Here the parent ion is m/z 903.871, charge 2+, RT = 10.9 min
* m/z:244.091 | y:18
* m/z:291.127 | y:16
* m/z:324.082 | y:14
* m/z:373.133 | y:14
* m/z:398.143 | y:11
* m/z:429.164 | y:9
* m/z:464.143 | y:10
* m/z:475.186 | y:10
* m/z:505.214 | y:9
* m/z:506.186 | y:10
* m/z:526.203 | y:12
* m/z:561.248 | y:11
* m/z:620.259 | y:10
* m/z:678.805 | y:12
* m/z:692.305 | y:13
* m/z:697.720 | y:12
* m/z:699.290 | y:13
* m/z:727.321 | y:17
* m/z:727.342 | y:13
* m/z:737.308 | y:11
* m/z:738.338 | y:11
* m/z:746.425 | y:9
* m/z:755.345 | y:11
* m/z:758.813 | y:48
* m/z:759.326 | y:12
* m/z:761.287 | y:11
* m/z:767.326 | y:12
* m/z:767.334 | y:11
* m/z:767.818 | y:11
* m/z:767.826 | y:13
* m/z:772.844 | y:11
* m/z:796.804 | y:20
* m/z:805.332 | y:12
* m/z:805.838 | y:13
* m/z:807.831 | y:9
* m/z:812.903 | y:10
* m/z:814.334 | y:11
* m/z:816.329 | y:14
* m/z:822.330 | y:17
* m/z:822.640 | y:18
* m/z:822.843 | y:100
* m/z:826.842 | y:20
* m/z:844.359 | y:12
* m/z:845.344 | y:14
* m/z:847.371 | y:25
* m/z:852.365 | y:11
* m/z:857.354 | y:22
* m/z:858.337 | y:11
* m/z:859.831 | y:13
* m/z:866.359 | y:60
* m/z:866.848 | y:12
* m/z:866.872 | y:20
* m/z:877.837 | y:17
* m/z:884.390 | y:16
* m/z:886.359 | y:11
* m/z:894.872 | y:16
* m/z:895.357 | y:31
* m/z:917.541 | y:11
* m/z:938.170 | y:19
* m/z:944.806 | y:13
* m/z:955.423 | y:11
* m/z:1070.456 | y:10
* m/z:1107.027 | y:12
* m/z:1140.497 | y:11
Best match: FDNQIHEADTTEDQSG
Probability correct: 99%
PTMs: none
Labelled peaks:
291.127	y3
755.345	b6
884.390	b7
955.423	b8
1070.456	b9
758.813	b13(2+)
822.843	b14(2+)
866.359	b15(2+)
814.334	b14-NH3(2+)
857.354	b15-H2O(2+)
894.872	precursor-H2O(2+)
895.357	precursor-NH3(2+)
373.133	EDQ internal

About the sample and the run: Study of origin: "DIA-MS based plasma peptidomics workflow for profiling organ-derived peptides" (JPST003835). Sample source (organism): Mus musculus. Protease treatment was omitted before the peptides were measured. Note that the instrument was timsTOF HT.